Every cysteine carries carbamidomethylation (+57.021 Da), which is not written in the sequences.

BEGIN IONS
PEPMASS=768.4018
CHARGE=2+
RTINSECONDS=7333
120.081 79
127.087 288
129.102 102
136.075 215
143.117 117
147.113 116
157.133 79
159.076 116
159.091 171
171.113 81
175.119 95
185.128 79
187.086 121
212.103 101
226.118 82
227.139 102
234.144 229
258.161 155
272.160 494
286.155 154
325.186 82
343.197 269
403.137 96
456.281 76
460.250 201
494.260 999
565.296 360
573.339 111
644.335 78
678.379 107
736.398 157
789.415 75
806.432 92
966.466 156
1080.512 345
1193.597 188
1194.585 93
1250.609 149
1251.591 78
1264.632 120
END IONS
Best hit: TGLALNCQIAPYSK
Match probability: 0.99
Mods: only the fixed ones | Chemical formula: C67H110N18O21S | Precursor error: +5.0 ppm | Share of listed intensity explained: 67% | Cleavages seen: 11 of 13 | Precursor neutral mass: 1534.789 Da | Order not fixed by the main ion series: T1-G2, P11-Y12
Interpreted peaks: y1-H2O at 129.102, imm Y at 136.075, int GL-CO at 143.117, y1 at 147.113, int LA-CO at 157.133, b2 at 159.076, int GL at 171.113, int LA at 185.128, y2 at 234.144, b3 at 272.160, b4-H2O at 325.186, b4 at 343.197, int NCQ at 403.137, b5 at 456.281, y4 at 494.260, y5 at 565.296, y6 at 678.379, y7-NH3 at 789.415, y7 at 806.432, y8 at 966.466, y9 at 1080.512, y10 at 1193.597, y11 at 1264.632

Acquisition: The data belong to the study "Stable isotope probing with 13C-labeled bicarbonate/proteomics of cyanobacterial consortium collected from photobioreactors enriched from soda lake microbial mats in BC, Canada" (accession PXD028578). Sample organism: Phormidium sp. OSCR. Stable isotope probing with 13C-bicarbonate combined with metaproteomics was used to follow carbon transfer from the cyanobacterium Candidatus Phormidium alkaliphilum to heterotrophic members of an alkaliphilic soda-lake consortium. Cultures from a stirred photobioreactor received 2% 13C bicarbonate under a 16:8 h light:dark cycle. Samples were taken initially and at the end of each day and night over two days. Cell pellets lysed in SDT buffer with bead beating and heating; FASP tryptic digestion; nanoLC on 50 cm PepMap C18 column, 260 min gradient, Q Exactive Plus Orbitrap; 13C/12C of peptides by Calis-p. Protease for the digest: trypsin. Ion dissociation was performed by HCD.